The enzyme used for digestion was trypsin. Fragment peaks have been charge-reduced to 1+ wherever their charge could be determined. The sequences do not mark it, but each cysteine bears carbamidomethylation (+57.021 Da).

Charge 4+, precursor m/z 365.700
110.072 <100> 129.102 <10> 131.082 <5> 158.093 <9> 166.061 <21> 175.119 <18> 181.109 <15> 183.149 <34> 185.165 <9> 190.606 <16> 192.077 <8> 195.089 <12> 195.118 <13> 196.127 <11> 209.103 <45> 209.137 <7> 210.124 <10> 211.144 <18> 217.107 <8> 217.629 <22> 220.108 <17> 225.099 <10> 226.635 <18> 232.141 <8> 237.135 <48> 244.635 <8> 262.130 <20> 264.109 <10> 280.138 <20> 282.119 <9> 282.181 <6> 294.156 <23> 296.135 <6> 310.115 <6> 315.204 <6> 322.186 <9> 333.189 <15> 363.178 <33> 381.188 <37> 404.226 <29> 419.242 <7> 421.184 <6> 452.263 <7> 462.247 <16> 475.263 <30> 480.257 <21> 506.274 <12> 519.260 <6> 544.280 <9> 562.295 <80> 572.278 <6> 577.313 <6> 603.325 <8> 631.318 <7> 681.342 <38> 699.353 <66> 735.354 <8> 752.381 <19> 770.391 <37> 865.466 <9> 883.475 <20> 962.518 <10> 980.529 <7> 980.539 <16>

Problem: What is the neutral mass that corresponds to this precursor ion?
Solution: From (m/z − 1.00728) × 4 we get 1458.771 Da.

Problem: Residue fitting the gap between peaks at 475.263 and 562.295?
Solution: The spacing comes out at 87.032. That corresponds to serine (S), residue mass 87.032.

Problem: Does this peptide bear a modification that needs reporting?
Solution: No reportable modification.

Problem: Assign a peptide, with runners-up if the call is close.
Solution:
1. VHGSVPLAHSAATGR	very strong, 99%

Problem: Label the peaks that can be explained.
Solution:
110.072 → imm. H
158.093 → y1-NH3+
175.119 → y1+
181.109 → AH-CO internal
183.149 → PL-CO internal
195.089 → HG internal
209.103 → AH internal
209.137 → a2+
211.144 → PL internal
225.099 → HS internal
232.141 → y2+
237.135 → b2+
264.109 → HGS-H2O internal
282.119 → HGS internal
282.181 → PLA internal
294.156 → b3+
296.135 → AHS internal
322.186 → LAH internal
333.189 → y3+
363.178 → b4-H2O+
381.188 → b4+
404.226 → y4+
419.242 → PLAH internal
452.263 → a5+
462.247 → b5-H2O+
475.263 → y5+
480.257 → b5+
506.274 → PLAHS internal
544.280 → y6-H2O+
562.295 → y6+
577.313 → b6+
603.325 → y13-H2O++
681.342 → y7-H2O+
699.353 → y7+
752.381 → y8-H2O+
770.391 → y8+
865.466 → y9-H2O+
883.475 → y9+
962.518 → y10-H2O+
980.529 → y10+